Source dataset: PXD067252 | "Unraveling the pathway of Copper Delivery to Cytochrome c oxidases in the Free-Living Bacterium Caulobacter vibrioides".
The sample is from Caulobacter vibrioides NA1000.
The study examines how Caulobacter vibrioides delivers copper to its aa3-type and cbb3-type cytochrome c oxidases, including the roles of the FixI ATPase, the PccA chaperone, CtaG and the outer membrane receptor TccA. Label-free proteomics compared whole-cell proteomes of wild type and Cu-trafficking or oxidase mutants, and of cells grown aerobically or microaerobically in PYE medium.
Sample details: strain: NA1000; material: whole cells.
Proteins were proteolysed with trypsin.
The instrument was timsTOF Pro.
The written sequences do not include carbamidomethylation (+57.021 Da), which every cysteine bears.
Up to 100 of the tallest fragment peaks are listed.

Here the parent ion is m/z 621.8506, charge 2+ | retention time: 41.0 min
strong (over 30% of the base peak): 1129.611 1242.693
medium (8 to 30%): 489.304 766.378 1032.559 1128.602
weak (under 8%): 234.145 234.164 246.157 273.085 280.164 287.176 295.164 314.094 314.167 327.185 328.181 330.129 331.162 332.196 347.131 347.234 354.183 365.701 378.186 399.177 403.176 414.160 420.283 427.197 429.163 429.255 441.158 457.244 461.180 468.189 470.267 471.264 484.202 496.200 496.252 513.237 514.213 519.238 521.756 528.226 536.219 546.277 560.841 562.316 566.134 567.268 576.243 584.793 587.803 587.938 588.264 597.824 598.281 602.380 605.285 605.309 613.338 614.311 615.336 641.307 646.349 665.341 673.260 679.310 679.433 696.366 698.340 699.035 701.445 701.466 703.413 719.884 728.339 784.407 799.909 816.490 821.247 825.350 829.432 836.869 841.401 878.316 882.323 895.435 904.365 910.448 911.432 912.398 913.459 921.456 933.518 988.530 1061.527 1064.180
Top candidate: LPTDDVLAAISK
Confidence: 99%
Modified residues: none; Molecular formula: C55H95N13O19; Calculated monoisotopic mass: 1241.6867 Da; Error: -0.1 ppm; Bonds covered: 8 of 11; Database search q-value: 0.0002; Protein match: 3-hydroxyisobutyrate dehydrogenase (CCNA_01645, A0A0H3C9X7); Residues: 194-205; Organism: Caulobacter vibrioides; Order not fixed by the main ion series: T3-D4, S11-K12
Peak identities: y11 at 1129.611, precursor at 1242.693, y10 at 1032.559, y5 at 489.304, y3 at 347.234, y6 at 602.380, y2 at 234.145, precursor-17^2 at 613.338, y8 at 816.490, int. DDV at 330.129, y7 at 701.466, int. PTDD at 429.163, b6 at 641.307